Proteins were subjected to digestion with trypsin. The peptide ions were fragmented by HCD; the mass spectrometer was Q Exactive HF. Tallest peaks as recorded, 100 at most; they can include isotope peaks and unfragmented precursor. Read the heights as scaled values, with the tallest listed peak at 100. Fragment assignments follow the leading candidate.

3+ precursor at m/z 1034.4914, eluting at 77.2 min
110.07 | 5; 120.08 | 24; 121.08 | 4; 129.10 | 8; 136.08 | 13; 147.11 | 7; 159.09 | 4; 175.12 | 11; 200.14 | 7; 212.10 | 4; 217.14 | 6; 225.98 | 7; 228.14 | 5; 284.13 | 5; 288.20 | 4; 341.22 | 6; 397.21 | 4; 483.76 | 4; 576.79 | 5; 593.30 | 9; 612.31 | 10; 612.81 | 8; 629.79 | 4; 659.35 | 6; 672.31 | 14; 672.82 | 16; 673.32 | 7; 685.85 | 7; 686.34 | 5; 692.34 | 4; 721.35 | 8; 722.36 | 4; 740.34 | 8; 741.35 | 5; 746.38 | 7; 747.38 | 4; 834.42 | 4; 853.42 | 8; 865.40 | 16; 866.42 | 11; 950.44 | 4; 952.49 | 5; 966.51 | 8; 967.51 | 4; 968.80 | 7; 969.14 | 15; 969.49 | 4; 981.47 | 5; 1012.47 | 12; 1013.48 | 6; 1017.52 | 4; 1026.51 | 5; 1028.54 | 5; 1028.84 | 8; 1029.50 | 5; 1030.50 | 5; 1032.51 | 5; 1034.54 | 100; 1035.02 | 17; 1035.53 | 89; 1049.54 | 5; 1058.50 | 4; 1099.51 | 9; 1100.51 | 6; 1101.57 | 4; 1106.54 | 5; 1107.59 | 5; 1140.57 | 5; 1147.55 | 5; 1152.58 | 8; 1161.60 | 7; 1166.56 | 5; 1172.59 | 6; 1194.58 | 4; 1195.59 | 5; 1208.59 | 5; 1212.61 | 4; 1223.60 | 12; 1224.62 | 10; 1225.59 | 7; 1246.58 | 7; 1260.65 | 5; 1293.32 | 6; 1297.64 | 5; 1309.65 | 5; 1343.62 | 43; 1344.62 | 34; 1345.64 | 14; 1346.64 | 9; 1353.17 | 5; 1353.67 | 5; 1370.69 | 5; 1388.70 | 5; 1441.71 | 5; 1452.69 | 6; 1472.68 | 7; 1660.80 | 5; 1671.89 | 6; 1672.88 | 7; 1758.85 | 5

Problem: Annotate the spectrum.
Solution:
H immonium: 110.07
F immonium: 120.08
F immonium+i: 121.08
y(1): 175.12
b(4)^2: 212.10
b(9)^2: 483.76
b(11)^2: 576.79
b(6): 593.30
b(12)^2: 612.31
b(12)^2+i: 612.81
y(12)^2: 672.31
y(12)^2+i: 672.82
y(12)^2+2i: 673.32
b(13)^2: 685.85
y(6): 721.35
y(6)+i: 722.36
b(7): 740.34
b(8): 853.42
y(8): 865.40
b(9): 966.51
b(9)+i: 967.51
y(9): 1012.47
y(9)+i: 1013.48
y(10): 1099.51
y(10)+i: 1100.51
b(22)^2: 1147.55
b(11): 1152.58
b(12): 1223.60
y(11): 1246.58
y(12): 1343.62
y(12)+i: 1344.62
b(13): 1370.69
b(14): 1441.71
y(13): 1472.68
b(17): 1758.85

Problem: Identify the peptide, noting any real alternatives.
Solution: AHVDAVM(ox)ILGEAFASTEPFSFGSQSTTER
Posterior probability: 99%

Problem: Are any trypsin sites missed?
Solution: No, none.